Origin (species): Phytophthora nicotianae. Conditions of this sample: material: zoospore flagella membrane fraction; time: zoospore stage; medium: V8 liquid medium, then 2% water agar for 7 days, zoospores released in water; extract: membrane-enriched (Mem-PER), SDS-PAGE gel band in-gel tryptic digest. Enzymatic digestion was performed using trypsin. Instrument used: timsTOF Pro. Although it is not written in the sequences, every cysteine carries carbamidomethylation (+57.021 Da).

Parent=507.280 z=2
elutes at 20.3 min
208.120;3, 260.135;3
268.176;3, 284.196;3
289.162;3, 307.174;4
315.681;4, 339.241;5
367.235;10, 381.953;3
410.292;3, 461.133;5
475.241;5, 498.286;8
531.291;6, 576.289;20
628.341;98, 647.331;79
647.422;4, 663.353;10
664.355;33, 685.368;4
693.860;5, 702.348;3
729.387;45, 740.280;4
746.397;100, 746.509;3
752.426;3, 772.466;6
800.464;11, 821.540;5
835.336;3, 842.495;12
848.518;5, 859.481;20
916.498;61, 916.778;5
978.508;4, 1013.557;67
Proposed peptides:
* PGIVATWNR (0.99)
Mods: none; Formula: C46H72N14O12; Theoretical neutral mass: 1012.5454 Da; Matched intensity: 55%; Bond coverage: 7 of 8; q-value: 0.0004; Neutral mass: 1012.545 Da
Peak labels:
m/z 284.196: internal-IVA
m/z 289.162: y2
m/z 339.241: a4
m/z 367.235: b4
m/z 475.241: y3
m/z 576.289: y4
m/z 647.331: y5
m/z 746.397: y6
m/z 859.481: y7
m/z 916.498: y8
m/z 1013.557: precursor